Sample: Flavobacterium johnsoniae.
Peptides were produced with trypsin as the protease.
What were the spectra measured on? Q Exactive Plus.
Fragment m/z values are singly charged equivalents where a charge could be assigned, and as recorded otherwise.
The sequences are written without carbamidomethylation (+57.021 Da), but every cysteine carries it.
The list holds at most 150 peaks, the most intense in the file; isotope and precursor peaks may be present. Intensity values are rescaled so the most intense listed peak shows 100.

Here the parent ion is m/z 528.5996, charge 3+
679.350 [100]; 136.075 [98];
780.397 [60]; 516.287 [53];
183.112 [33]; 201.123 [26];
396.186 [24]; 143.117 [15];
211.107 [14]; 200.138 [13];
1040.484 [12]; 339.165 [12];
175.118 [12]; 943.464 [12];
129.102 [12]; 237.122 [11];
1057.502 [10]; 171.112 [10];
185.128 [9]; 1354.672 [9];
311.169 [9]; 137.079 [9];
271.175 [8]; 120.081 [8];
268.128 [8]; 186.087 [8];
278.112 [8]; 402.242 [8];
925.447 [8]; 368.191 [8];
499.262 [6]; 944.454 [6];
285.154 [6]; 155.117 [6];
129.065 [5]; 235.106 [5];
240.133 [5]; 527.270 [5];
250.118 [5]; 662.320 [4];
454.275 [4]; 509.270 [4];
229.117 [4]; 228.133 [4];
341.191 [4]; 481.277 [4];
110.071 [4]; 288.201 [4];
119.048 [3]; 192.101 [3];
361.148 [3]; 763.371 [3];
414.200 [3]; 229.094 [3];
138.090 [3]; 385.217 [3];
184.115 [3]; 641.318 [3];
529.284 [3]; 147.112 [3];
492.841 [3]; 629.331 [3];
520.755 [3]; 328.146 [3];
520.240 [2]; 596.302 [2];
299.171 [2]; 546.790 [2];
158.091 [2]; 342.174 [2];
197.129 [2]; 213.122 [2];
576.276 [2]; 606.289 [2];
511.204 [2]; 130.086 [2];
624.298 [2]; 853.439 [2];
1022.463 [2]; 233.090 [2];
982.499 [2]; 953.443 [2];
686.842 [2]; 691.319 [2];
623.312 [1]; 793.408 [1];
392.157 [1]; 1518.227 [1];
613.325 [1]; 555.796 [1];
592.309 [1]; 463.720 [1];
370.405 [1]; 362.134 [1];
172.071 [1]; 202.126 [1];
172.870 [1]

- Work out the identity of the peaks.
  y1	175.118
y2	288.201
y3	402.242
y4	516.287
y5	679.350
y6	780.397
y7	943.464
y8	1057.502
b2	229.117
b5	414.200
b7	641.318
y1-17	158.091
y2-17	271.175
y3-17	385.217
y4-17	499.262
y5-17	662.320
y6-17	763.371
y7-18	925.447
y7-17(2+)	463.720
y8-17	1040.484
b2-18	211.107
b3-18	268.128
b4-18	339.165
b5-18	396.186
b6-18	509.270
b7-18	623.312
b7-17	624.298
a2	201.123
a7	613.325
int GA	129.065
int GL-28	143.117
int GL	171.112
int GAG	186.087
int LN-28	200.138
int LN	228.133
int NN	229.094
int NY-28	250.118
int NY	278.112
int GLN	285.154
int GAGL	299.171
int NNL	342.174
int YNN	392.157
immonium Y	136.075
immonium Y 13C	137.079
a2 13C	202.126

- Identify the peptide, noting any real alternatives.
  EVGAGLNYTYNNLR (prob. 99%)

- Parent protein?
  TonB-dependent receptor (BKM63_07250, A0A1J7BVF0), residues 818 to 831; it is shared, with other genes numbering 1.

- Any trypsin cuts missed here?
  Zero missed sites.

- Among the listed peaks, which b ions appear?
  b2, b5 and b7.